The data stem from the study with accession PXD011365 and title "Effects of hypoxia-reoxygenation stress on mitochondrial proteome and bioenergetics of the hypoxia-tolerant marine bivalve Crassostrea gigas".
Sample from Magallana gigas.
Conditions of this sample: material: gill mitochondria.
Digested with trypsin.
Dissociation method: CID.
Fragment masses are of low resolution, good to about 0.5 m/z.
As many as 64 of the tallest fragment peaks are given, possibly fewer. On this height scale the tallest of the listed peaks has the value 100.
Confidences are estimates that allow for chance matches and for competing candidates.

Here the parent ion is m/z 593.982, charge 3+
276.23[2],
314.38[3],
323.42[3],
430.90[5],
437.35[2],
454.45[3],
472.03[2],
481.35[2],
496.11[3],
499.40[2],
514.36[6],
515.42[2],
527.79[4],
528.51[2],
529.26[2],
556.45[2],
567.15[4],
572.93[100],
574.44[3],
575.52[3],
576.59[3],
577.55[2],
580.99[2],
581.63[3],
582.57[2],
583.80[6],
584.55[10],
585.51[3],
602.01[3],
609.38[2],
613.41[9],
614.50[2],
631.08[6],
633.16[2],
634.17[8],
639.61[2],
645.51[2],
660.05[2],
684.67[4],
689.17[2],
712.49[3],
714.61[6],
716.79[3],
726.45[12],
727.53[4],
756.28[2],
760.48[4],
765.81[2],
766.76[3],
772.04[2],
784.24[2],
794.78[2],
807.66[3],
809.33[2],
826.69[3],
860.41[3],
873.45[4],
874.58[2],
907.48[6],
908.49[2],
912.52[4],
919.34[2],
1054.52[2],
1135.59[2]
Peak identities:
y6 760.48
y7 907.48
y7^2 454.45
y8 1054.52
y8^2 527.79
y9^2 584.55
b4 514.36
b5 613.41
b6 726.45
b7 873.45
b9 1135.59
y4-17 499.40
b4 iso1 515.42
b5 iso1 614.50
b6 iso1 727.53
b7 iso1 874.58
y7 iso1 908.49
Proposed peptide: RIEDVLM(+15.99)FDELQKK (0.99)
Mods: oxidation on M7 | Calculated monoisotopic mass: 1778.9237 Da | Intensity explained: 25% | Bond coverage: 6 of 13 | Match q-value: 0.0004 | Order taken from the database: R1-D4, E10-K14